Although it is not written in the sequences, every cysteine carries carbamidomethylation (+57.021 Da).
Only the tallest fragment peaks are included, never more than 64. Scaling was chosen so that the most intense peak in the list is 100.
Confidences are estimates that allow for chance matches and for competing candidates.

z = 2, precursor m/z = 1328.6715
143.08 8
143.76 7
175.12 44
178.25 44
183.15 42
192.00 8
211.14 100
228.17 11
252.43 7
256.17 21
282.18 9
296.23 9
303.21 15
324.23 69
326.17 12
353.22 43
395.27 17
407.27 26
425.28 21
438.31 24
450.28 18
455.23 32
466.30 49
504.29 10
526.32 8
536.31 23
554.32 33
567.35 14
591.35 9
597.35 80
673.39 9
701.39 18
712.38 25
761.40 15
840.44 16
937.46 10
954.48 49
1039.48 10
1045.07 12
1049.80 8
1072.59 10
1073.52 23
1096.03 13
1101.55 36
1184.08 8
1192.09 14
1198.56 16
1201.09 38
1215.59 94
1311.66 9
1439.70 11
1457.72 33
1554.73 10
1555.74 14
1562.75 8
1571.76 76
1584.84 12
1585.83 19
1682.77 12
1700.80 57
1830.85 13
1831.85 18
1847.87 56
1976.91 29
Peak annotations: b2 143.08; y1 175.12; int. IP-28 183.15; int. IP 211.14; a3 228.17; b3 256.17; int. AIP 282.18; y2 303.21; int. IPL 324.23; b4 353.22; int. AIPL 395.27; int. PLLT 425.28; a5 438.31; y3 450.28; b5 466.30; int. PLLTE 554.32; y4 597.35; int. PLLTEF 701.39; y5 712.38; y6 840.44; y7-17 937.46; y7 954.48; y16(2+) 1039.48; y17(2+) 1096.03; y8 1101.55; y19-18(2+) 1192.09; y9-17 1198.56; y19(2+) 1201.09; y9 1215.59; y11-18 1439.70; y11 1457.72; y12-17 1554.73; y12-17 M+1 1555.74; y12 1571.76; y13 1700.80; y14-17 1830.85; y14-17 M+1 1831.85; y14 1847.87; y15 1976.91
Ranked matches:
1. AAIPLLTEFENEINFNQDFFKR - 0.99
Modified residues: none
Elemental formula: C123H182N30O36
Theoretical neutral mass: 2655.3333 Da
Precursor error: -1.8 ppm
Intensity explained: 78%
Precursor neutral mass: 2655.328 Da
Order taken from the database: E12-I13

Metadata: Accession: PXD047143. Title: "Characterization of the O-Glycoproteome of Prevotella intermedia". Sample origin: Prevotella intermedia ATCC 25611 = DSM 20706. Protease used: trypsin. Instrument: Orbitrap Fusion Lumos.